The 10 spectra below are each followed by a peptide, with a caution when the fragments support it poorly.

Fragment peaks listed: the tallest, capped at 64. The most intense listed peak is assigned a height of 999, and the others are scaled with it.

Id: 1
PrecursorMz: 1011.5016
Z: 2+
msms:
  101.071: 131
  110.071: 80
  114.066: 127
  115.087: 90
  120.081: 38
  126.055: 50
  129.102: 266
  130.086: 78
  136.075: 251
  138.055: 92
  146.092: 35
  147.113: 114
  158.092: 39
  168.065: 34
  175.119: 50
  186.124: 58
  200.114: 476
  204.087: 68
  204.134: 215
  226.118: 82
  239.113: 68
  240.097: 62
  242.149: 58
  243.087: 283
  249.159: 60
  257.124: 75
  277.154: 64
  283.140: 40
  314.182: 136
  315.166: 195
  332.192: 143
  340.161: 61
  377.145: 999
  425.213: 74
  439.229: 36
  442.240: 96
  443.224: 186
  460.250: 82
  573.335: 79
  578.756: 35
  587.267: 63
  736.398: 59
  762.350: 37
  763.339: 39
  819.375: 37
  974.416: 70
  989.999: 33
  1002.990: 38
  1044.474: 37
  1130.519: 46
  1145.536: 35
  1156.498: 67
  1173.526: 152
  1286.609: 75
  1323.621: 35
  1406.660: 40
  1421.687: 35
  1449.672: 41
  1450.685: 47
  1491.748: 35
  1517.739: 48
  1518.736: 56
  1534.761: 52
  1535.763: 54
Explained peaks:
101.07,immonium Q
129.10,y1-H2O+
130.09,y1-NH3+
136.08,immonium Y
147.11,y1+
186.12,y2-H2O+
200.11,b1+
204.13,y2+
283.14,internal-GPQ
314.18,y3-H2O+
315.17,y3-NH3+
332.19,y3+
442.24,y4-H2O+
443.22,y4-NH3+
460.25,y4+
573.34,y5+
578.76,b10-NH3++
587.27,b10++
736.40,y6+
762.35,b6+
819.38,b7+
1002.99,parent-NH3++
1044.47,b9+
1145.54,a10+
1156.50,b10-NH3+
1173.53,b10+
1286.61,b11+
1421.69,a12+
1449.67,b12+
1450.69,b12+ M+1
Best match: (+43.01)-RPSYTNGPQEIYIQQGK
Probability correct: 0.65
Competing matches: -

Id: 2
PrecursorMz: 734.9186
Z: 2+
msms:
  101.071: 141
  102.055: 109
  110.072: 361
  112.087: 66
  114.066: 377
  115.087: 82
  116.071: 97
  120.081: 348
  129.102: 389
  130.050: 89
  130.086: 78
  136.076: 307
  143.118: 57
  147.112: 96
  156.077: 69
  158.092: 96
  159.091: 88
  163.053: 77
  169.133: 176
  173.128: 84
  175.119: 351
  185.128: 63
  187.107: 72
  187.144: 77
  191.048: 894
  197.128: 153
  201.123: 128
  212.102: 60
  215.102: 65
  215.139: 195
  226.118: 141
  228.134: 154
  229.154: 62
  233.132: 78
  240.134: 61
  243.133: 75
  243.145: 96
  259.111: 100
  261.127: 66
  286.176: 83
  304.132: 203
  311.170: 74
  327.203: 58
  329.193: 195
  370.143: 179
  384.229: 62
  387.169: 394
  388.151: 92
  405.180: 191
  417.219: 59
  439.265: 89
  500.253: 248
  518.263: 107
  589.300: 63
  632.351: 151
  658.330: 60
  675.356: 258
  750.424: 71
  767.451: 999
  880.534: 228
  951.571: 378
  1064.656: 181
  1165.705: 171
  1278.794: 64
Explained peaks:
112.09,immonium R-NH3
158.09,y1-NH3+
163.05,a1+
169.13,internal-PV-CO
175.12,y1+
185.13,internal-LA
187.14,internal-IT-CO
191.05,b1+
197.13,internal-PV
215.14,internal-IT
240.13,b2-CH4SO+
243.15,internal-NK
286.18,internal-TLA
304.13,b2+
311.17,internal-PVN
329.19,y3+
384.23,y7++
387.17,b3-H2O+
405.18,b3+
439.27,internal-PVNK
500.25,b4-H2O+
518.26,b4+
589.30,b5+
750.42,y7-NH3+
767.45,y7+
880.53,y8+
951.57,y9+
1064.66,y10+
1165.71,y11+
1278.79,y12+
Best match: (+43.01)-M(+15.99)ITLAIPVNKPGR
Probability correct: 0.90
Competing matches: -
Elemental formula: C64H113N19O18S | Monoisotopic mass: 1467.8232 Da | Backbone bonds with an ion: 8 of 12 | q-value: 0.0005

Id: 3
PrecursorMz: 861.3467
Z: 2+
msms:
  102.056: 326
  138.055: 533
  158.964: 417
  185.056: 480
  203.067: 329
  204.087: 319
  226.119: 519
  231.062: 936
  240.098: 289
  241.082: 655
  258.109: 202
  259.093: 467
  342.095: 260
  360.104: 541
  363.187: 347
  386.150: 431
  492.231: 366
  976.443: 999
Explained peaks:
102.06,immonium E
203.07,a2+
226.12,internal-QP
231.06,b2+
240.10,internal-EQ-H2O
241.08,internal-EE-H2O
258.11,internal-EQ
259.09,internal-EE
342.10,b3-H2O+
360.10,b3+
363.19,y3+
386.15,internal-PQC(+57.02)
492.23,y4+
976.44,y8+
Best match: DDEEEQPQC(+57.02)VETDK
Probability correct: 0.90
Competing matches: -
Elemental formula: C67H104N18O33S | Monoisotopic mass: 1720.6734 Da | Backbone bonds with an ion: 5 of 13 | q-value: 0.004

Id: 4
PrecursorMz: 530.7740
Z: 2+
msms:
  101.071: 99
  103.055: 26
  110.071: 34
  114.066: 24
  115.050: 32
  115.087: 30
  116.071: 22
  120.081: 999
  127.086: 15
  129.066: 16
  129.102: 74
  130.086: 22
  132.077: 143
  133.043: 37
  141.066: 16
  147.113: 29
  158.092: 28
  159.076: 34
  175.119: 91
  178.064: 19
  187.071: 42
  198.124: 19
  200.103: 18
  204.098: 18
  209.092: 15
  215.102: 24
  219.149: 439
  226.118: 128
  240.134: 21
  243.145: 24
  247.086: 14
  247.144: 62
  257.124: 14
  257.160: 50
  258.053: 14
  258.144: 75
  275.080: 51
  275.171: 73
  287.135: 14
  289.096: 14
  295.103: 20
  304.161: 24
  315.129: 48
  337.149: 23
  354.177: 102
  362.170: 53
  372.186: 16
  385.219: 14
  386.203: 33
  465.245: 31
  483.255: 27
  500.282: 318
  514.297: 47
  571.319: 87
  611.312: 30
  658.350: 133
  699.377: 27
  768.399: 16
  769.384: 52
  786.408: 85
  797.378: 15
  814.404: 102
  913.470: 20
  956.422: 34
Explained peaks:
101.07,immonium Q
120.08,immonium F
129.10,y1-H2O+
130.09,y1-NH3+
147.11,y1+
159.08,internal-DA-CO
187.07,internal-DA
198.12,internal-QP-CO
200.10,internal-AQ
215.10,internal-VD
219.15,a2+
226.12,internal-QP
247.14,b2+
257.12,internal-QQ
257.16,y2-H2O+
258.14,y2-NH3+
275.17,y2+
315.13,internal-DAQ
354.18,internal-QPQ
362.17,b3+
385.22,y3-H2O+
386.20,y3-NH3+
483.26,y4-NH3+
500.28,y4+
611.31,y5-NH3+
699.38,y6+
797.38,y7-NH3+
814.40,y7+
913.47,y8+
Best match: FVDAQPQQK
Probability correct: 0.99
Competing matches: -
Elemental formula: C47H73N13O15 | Monoisotopic mass: 1059.5349 Da | Backbone bonds with an ion: 6 of 8 | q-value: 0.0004

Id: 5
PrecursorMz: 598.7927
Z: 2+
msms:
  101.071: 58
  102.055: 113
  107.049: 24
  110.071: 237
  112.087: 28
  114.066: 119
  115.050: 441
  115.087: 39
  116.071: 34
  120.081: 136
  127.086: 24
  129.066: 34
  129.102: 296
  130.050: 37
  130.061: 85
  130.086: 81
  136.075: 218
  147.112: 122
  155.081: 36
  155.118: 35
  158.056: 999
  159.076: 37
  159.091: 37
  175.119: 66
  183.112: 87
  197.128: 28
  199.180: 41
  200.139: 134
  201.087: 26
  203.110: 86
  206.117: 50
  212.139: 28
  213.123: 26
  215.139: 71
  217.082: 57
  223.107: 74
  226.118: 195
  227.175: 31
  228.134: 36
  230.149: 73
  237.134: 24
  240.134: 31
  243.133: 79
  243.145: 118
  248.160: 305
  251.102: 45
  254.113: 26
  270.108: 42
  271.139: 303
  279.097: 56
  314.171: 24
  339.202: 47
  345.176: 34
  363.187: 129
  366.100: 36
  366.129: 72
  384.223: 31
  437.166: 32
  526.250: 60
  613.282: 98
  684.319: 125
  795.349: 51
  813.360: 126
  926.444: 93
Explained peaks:
102.06,immonium E
129.10,y1-H2O+
130.06,a1+
130.09,y1-NH3+
136.08,immonium Y
147.11,y1+
158.06,b1+
159.08,internal-AS
199.18,internal-IL-CO
201.09,internal-EA
215.14,internal-LE-CO
217.08,internal-DT
223.11,internal-SY-CO
227.18,internal-IL
230.15,y2-H2O+
243.13,internal-LE
243.15,a2+
248.16,y2+
251.10,internal-SY
254.11,b2-NH3+
271.14,b2+
279.10,internal-YD
314.17,internal-LEA
345.18,y3-H2O+
363.19,y3+
366.13,internal-SYD
384.22,b3+
437.17,internal-ASYD
526.25,y4+
613.28,y5+
684.32,y6+
795.35,y7-H2O+
813.36,y7+
926.44,y8+
Best match: (+43.01)-NILEASYDTK
Probability correct: 0.90
Competing matches: -
Elemental formula: C51H81N13O20 | Monoisotopic mass: 1195.5721 Da | Backbone bonds with an ion: 9 of 9 | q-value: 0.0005

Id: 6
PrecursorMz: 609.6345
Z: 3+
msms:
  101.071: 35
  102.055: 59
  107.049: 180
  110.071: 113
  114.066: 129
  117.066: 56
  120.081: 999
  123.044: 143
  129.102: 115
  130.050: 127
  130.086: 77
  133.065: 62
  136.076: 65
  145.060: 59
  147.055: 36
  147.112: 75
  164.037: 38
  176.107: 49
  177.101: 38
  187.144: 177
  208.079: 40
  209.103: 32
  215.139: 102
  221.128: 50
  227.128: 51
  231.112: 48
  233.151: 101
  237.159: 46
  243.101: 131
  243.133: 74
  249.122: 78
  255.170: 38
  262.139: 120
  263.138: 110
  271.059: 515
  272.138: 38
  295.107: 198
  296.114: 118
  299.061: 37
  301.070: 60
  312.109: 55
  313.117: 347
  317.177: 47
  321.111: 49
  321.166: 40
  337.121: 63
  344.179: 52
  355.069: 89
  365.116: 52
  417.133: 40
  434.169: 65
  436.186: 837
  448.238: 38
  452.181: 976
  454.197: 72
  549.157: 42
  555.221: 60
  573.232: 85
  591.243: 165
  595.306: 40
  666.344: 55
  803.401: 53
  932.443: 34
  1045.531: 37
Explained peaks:
102.06,immonium E
110.07,immonium H
117.07,a2+
120.08,immonium F
129.10,y1-H2O+
130.09,y1-NH3+
145.06,b2+
147.11,y1+
262.14,y2+
344.18,y3-NH3+
448.24,y4+
595.31,y5+
666.34,y6+
803.40,y7+
932.44,y8+
1045.53,y9+
Best match: SGFTLEFLEHAFSVDK
Probability correct: 0.98
Competing matches: -
Elemental formula: C85H123N19O26 | Monoisotopic mass: 1825.8887 Da | Backbone bonds with an ion: 9 of 15 | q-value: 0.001

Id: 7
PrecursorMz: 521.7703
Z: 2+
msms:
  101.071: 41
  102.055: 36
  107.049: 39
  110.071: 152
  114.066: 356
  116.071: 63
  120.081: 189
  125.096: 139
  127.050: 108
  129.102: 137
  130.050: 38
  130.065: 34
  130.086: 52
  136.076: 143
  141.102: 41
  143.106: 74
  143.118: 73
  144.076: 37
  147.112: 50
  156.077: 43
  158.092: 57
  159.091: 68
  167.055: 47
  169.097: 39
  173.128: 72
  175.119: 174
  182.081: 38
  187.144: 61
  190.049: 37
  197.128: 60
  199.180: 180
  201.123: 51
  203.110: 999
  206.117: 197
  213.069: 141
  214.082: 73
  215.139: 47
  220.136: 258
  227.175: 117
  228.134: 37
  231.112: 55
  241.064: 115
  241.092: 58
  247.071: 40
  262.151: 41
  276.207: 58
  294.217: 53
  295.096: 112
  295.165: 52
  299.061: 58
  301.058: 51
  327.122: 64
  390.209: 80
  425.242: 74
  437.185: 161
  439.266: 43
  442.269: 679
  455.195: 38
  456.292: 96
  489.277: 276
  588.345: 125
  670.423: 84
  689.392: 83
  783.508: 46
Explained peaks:
101.07,immonium Q
158.09,y1-NH3+
175.12,y1+
213.07,a2+
241.06,b2+
262.15,y2+
390.21,y3+
437.19,b4-H2O+
455.20,b4+
489.28,y4+
588.35,y5+
689.39,y6+
Best match: C(+39.99)PLTVVQSR
Probability correct: 0.75
Competing matches: -

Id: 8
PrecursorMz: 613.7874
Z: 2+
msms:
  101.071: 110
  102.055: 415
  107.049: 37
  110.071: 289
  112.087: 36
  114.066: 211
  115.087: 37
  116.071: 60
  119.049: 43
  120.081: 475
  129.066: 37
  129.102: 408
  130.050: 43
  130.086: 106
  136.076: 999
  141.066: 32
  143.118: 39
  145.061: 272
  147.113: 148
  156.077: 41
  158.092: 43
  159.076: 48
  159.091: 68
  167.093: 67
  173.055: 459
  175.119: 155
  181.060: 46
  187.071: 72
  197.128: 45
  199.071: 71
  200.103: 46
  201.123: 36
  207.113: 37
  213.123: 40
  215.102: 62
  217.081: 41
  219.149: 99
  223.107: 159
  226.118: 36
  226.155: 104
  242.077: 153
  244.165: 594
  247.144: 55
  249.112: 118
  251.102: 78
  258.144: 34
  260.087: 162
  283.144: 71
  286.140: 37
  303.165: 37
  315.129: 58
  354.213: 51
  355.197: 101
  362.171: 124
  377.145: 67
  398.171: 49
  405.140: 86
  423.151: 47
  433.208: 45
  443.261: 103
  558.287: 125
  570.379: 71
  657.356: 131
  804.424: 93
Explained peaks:
101.07,immonium Q
102.06,immonium E
120.08,immonium F
129.10,y1-H2O+
130.09,y1-NH3+
136.08,immonium Y
145.06,a1+
147.11,y1+
159.08,internal-DA-CO
173.06,b1+
187.07,internal-DA
200.10,internal-AQ
215.10,internal-VD
219.15,internal-FV-CO
223.11,internal-SY-CO
226.12,internal-QP
226.16,y2-H2O+
242.08,b2-H2O+
244.17,y2+
247.14,internal-FV
251.10,internal-SY
260.09,b2+
286.14,internal-VDA
315.13,internal-DAQ
354.21,y3-H2O+
355.20,y3-NH3+
362.17,internal-FVD
398.17,internal-SYF
405.14,b3-H2O+
423.15,b3+
433.21,internal-FVDA
443.26,y4+
558.29,y5+
657.36,y6+
804.42,y7+
Best match: (+43.01)-ESYFVDAQPK
Probability correct: 0.90
Competing matches: -
Elemental formula: C55H79N13O19 | Monoisotopic mass: 1225.5615 Da | Backbone bonds with an ion: 8 of 9 | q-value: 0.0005

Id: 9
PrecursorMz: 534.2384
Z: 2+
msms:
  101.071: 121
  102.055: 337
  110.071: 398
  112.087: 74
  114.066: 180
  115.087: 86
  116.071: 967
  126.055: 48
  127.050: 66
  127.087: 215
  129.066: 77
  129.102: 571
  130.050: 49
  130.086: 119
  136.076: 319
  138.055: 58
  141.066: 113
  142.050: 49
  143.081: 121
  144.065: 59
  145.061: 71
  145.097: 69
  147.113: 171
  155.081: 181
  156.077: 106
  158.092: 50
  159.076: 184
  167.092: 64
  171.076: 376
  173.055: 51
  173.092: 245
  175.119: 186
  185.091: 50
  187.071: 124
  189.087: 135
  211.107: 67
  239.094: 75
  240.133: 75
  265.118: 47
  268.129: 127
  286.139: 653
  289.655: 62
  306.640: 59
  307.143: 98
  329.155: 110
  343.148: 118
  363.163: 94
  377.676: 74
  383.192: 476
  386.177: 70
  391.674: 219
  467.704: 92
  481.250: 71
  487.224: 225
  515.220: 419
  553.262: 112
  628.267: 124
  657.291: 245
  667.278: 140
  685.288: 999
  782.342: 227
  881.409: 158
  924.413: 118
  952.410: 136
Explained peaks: nothing assigned
Best match: no peptide assigned

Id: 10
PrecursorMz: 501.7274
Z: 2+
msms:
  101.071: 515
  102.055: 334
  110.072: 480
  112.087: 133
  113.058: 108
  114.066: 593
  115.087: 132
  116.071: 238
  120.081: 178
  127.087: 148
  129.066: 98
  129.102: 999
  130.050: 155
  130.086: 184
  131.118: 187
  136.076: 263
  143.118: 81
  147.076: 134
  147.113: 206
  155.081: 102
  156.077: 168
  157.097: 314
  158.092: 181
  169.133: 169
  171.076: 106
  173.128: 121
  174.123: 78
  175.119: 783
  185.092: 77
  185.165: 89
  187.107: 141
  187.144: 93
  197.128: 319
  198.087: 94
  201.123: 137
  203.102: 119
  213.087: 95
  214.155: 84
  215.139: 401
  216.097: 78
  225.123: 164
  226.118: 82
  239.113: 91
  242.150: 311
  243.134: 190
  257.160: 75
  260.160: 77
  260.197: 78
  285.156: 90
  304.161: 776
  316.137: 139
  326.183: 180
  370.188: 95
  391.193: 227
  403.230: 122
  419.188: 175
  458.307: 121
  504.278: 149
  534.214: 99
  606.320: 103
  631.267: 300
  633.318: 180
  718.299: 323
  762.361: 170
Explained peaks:
101.07,immonium Q
102.06,immonium E
112.09,immonium R-NH3
129.10,a1+
157.10,b1+
158.09,y1-NH3+
175.12,y1+
257.16,a2+
285.16,b2+
304.16,y2+
316.14,y5++
419.19,y3+
534.21,y4+
631.27,y5+
718.30,y6+
Best match: (+43.01)-LQSPDDER
Probability correct: 0.90
Competing matches: -
Elemental formula: C39H63N13O18 | Monoisotopic mass: 1001.4414 Da | Backbone bonds with an ion: 7 of 7 | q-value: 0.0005

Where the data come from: The peptides result from digestion with trypsin.